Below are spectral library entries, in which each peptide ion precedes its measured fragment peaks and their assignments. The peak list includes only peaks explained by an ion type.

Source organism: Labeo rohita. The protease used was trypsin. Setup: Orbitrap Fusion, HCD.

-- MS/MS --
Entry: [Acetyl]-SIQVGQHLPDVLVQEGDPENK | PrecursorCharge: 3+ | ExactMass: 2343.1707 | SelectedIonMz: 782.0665
Mass	Relative intensity	label
129.101	0.49	y1-H2O
147.112	0.40	y1
261.154	0.33	y2
371.190	0.31	b3
487.248	1.00	y4
659.296	0.33	y6
788.334	0.34	y7
899.367	0.34	y8-NH3
905.473	0.52	b8
916.398	0.35	y8
1015.461	0.28	y9
1117.547	0.47	b10
1216.621	0.56	b11
Estimated probability: 99%

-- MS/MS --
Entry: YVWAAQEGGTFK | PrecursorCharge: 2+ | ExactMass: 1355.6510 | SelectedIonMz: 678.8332
Mass	Relative intensity	label
120.080	0.11	immonium F
129.101	0.22	y1-H2O
136.075	1.00	immonium Y
147.112	0.10	y1
159.091	0.83	immonium W
230.127	0.11	int WA-CO
235.143	0.93	a2
258.122	0.19	int WA
263.138	0.28	b2
294.180	0.13	y2
449.216	0.11	b3
509.270	0.27	y5
520.252	0.13	b4
539.250	0.13	y10-NH3++
638.311	0.21	y6
749.345	0.15	y7-NH3
766.367	0.25	y7
837.404	0.72	y8
908.440	0.75	y9
1094.518	0.78	y10
Estimated probability: 99%

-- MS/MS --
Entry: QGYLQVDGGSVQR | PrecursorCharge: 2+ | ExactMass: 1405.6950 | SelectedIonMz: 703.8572
Mass	Relative intensity	label
101.070	0.11	a1
136.075	0.35	immonium Y
168.076	0.10	b2-H2O
175.118	0.28	y1
186.086	0.32	b2
242.148	0.20	int LQ
332.122	0.18	b3-NH3
349.148	0.66	b3
444.219	0.13	b4-H2O
445.206	0.18	b4-NH3
462.232	0.16	b4
573.265	0.13	b5-NH3
603.317	0.69	y6
694.844	0.87	precursor-H2O++
718.343	1.00	y7
817.410	0.99	y8
928.442	0.21	y9-NH3
945.467	0.83	y9
1058.547	0.49	y10
1221.609	0.11	y11
Estimated probability: 99%

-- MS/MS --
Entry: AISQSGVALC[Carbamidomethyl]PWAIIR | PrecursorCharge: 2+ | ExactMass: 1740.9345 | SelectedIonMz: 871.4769
Mass	Relative intensity	label
157.131	0.25	a2
159.090	0.36	immonium W
175.118	0.25	y1
185.127	0.22	b2
201.121	0.18	int IS
216.096	0.20	int SQ
226.118	0.44	int SGV-H2O
244.128	0.16	int SGV
288.202	0.24	y2
755.450	0.55	y6
915.475	0.72	y7
1028.562	0.64	y8
1099.596	1.00	y9
1255.675	0.38	y11
1342.712	0.60	y12
Estimated probability: 99%

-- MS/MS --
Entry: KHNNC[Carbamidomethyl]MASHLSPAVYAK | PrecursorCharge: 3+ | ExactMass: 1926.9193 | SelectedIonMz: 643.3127
Mass	Relative intensity	label
110.070	0.79	immonium H
129.101	1.00	y1-H2O
130.085	0.25	y1-NH3
136.075	0.57	immonium Y
147.112	0.62	y1
218.148	0.36	y2
381.209	0.34	y3
540.720	0.22	b9++
541.223	0.24	b9++ 13C
600.612	0.47	y16+++
600.944	0.70	y16+++ 13C
640.777	0.27	b11++
648.364	0.26	y6
735.399	0.60	y7
774.362	0.45	b14++
831.886	0.37	y15++
848.485	0.38	y8
900.410	0.19	y16++
900.908	0.28	y16++ 13C
943.381	0.20	b8
Estimated probability: 99%